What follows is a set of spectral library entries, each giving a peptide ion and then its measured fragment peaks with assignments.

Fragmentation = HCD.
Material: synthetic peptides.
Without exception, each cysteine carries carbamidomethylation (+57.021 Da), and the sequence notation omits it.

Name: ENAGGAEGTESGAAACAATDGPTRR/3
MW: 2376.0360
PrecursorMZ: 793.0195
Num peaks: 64
102.0545 66 a1
129.0656 41 AG internal
158.0919 44 y1-NH3
175.1188 162 y1
181.0601 62
186.0870 110 NA internal
199.0710 72
216.0968 43 a2
226.0820 338 b2-H2O
229.1288 39
244.0926 222 b2
252.0983 81
258.1070 36 GAE internal
264.0972 36
269.1239 112
270.1078 55 DGP internal
293.6744 178 y5++
297.1190 212 b3-H2O
309.1194 89
315.1297 105 b3
326.1455 37
337.1141 66
354.1401 226 b4-H2O
355.1355 44
381.1396 38
383.1664 69
394.1350 127
411.1613 330 b5-H2O
412.2310 64 GPTR internal
430.2414 63
465.1731 38
482.1982 81 b6-H2O
483.1880 53 b6-NH3
568.3306 49 y5-H2O
569.3196 95 y5-NH3
586.3417 995 y5
623.8003 44 y12++
659.3187 36 y13++
687.8312 135 y14++
731.3469 314 y15++
786.8619 40 y16-H2O++
787.3545 47
795.8682 217 y16++
846.3873 219 y17++
865.8911 104 y18-H2O++
866.4009 138
874.9016 999 y18++
876.3909 73
927.4670 37 y9-NH3
930.4217 193 y19-H2O++
939.4248 511 y19++
974.9418 243 y20++
994.4504 40 y21-H2O++
1003.4520 273 y21++
1022.9550 68 y22-H2O++
1023.4590 98 y22-NH3++
1031.9631 504 y22++
1067.4802 230 y23++
1087.4982 44 y10-NH3
1129.9882 63
1158.5430 41
1163.4537 41
1229.5619 45 y12-NH3
1477.5734 37
Chance of being right: 99%

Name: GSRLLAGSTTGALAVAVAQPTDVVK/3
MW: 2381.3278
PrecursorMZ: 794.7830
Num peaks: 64
110.0718 216
120.0809 275
129.1023 487 y1-H2O
130.0864 214 y1-NH3
136.0760 213
143.1177 242 AV-CO internal
147.1129 308 y1
155.0808 135
157.1332 111 LA-CO internal
159.0753 105 TG internal
159.0913 133
171.1133 327 AV internal
175.1193 232
183.1487 250
185.0915 122
185.1275 141 LA internal
199.1072 110 PT internal
201.1227 128
211.1434 168
226.1183 110 QP internal
242.1491 337 LAG internal
246.1805 140 y2
299.1713 129 VAQ internal
314.1342 473 PTD internal
341.2201 109 AVAV internal
345.2505 116 y3
385.2090 312 y7-NH3++
413.2019 541 PTDV internal
424.1849 121
425.1657 223
454.7517 111
460.2764 110 y4
480.2500 115
483.2622 151
484.2746 130
492.2695 155 b11-H2O++
501.2710 166 b11++
512.2693 316 PTDVV internal
518.7815 117
522.7999 111
527.3302 126 b5
527.7817 222 b12-H2O++
536.7893 248 b12++
561.3260 106 y5
593.3343 125 b13++
598.3688 195 b6
655.3880 144 b7
658.3770 999 y6
711.3712 106
742.4191 133 b8
768.4319 127 y7-H2O
769.4133 317 y7-NH3
857.4786 350 y8
956.5298 225 y9
957.5463 105
1001.5412 189 b11
1027.5778 264 y10
1044.5780 326 a12
1072.5745 821 b12
1126.6395 114 y11
1157.6761 118
1185.6617 123 b13
1228.7087 175 a14
1256.7084 230 b14
Chance of being right: 99%

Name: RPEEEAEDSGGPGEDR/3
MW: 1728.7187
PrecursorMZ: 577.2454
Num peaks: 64
102.0548 94 immonium E
175.0709 40 DS-CO internal
175.1183 37 y1
201.0864 71 EA internal
202.0814 33 SGG internal
203.0655 47 DS internal
227.0656 40 ED-H2O internal
242.0762 40
245.0759 80 ED internal
254.1610 79 b2
287.1340 999 y5++
290.1443 111 y2
314.0968 39
315.6444 411 y6++
316.1125 43 AED internal
317.1082 46 DSGG internal
321.1472 38 b5++
344.1554 155 y7++
356.6656 166 b6++
387.6713 151 y8++
407.1893 41
412.1814 32 b7-H2O++
419.1870 50 y3
421.1861 194 b7++
436.1796 69 y9-H2O++
445.1848 53 y9++
469.6933 70 b8-H2O++
476.2079 208 y4
478.7000 290 b8++
504.2060 46
512.2457 86 b4
513.2106 236 b9-H2O++
522.2162 327 b9++
532.7169 46
537.7480 33
541.7211 318 b10-H2O++
550.7272 73 b10++
556.2366 32 y5-NH3
565.2383 77
568.7633 43
570.2324 155 b11-H2O++
571.2410 300 precursor-H2O+++
573.2609 933 y5
579.2362 188 b11++
630.2824 492 y6
641.2864 366 b5
687.3036 799 y7
694.3146 41 b6-H2O
712.3242 507 b6
756.3276 35 y8-H2O
774.3345 327 y8
823.3599 29 b7-H2O
841.3655 458 b7
871.3515 34 y9-H2O
889.3620 335 y9
938.3820 52 b8-H2O
956.3924 401 b8
1000.3970 41 y10-H2O
1018.4017 48 y10
1025.4216 33 b9-H2O
1043.4219 114 b9
1100.4449 154 b10
1139.4501 83 b11-H2O
1157.4664 248 b11
Chance of being right: 99%

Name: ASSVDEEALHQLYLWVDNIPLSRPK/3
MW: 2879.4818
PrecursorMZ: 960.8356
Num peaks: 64
129.1018 62 y1-H2O
136.0752 59 immonium Y
159.0912 226 immonium W
213.1582 45
228.0970 56 b3-H2O
299.1714 47
327.1656 49 b4-H2O
349.2202 117 y6++
460.2018 46 b5
626.8141 57
662.8771 79 y11++
663.3654 57
697.4355 999 y6
719.3953 46
722.3423 72 b13++
722.8487 92 b13++ 13C
730.9135 48
731.4104 49
779.8865 49
808.1084 47
810.5204 68 y7
832.4532 75
856.4667 45
871.9273 90 b15++
921.5077 68 y15++
924.5620 62 y8
925.5560 69
939.4893 50
940.4744 53
952.0322 50
952.4713 92
953.0026 47
954.8263 80 precursor-H2O+++
955.8104 48
966.4795 49
990.0532 117 y16++
1023.5798 47
1025.5259 44
1036.5038 48
1039.5952 233 y9
1040.5809 147
1044.5381 150
1047.0851 92
1059.5763 50
1082.5994 56
1092.5349 104 b19++
1093.5284 111
1138.6483 155 y10
1146.6183 80 y19++
1167.5438 51 b11
1203.1202 54
1203.5879 51
1211.6281 45
1260.6573 59
1268.6594 127 y21++
1280.6128 132 b12
1320.6582 47
1324.7274 143 y11
1443.6954 116 b13
1444.6729 75
1460.8098 55
1556.7523 164 b14
1558.7966 52
1743.8438 50
Chance of being right: 99%